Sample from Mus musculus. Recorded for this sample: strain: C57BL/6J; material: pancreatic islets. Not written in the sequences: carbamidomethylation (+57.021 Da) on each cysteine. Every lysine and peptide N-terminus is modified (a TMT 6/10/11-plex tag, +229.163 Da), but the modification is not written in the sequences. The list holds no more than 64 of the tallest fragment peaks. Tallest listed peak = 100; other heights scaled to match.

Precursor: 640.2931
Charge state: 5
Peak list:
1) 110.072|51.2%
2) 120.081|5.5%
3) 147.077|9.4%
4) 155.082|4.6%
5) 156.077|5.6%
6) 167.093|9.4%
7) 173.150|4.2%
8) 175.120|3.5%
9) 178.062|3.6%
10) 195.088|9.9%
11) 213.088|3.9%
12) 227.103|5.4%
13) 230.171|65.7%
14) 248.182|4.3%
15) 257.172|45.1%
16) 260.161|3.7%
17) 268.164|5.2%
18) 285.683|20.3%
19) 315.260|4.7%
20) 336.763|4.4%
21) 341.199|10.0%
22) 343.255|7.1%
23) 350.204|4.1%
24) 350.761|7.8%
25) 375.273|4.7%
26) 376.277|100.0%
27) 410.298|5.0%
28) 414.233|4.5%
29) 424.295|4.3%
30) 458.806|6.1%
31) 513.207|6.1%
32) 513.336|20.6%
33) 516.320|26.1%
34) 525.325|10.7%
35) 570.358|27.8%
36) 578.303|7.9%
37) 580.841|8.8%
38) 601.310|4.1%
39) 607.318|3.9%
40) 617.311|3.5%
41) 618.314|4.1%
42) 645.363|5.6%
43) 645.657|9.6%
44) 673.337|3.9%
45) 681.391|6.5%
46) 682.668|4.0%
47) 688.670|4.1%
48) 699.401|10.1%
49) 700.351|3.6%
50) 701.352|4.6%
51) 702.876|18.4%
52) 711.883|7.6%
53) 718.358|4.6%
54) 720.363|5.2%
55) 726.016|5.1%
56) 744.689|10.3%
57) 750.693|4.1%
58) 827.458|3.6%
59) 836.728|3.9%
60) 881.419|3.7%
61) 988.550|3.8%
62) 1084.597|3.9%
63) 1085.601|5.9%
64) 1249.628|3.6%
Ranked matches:
- LKFS(ph)DEEDGRDS(ph)DEEGAEGHK [0.99]
Precursor mass error: +2.6 ppm
Bonds covered: 8 of 20
From protein: Protein PRRC2A (Prrc2a, Q7TSC1)
Protein's organism: Mus musculus
Precursor neutral mass: 3196.429 Da
Residues the ladder does not order: S4-E15, G16-A17
Peak assignments:
y1 +K: 376.277
y2 +H: 513.336
y2²⁺: 257.172
y3 +G: 570.358
y3²⁺: 285.683
y4 +E: 699.401
y4²⁺: 350.204
y6 +GA: 827.458
y6²⁺: 414.233
b1 +L: 343.255
b2²⁺ +K: 350.761
b3²⁺ +F: 424.295
y4-H2O: 681.391
y4-H2O²⁺: 341.199
b4-H3PO4²⁺: 458.806
b5-H3PO4²⁺: 516.320
b6-H3PO4²⁺: 580.841
b7-H3PO4²⁺: 645.363
b8-H3PO4²⁺: 702.876
a1: 315.260
int(GH-CO): 167.093
int(GH): 195.088
Imm-H: 110.072
Imm-F: 120.081
whole tag: 230.171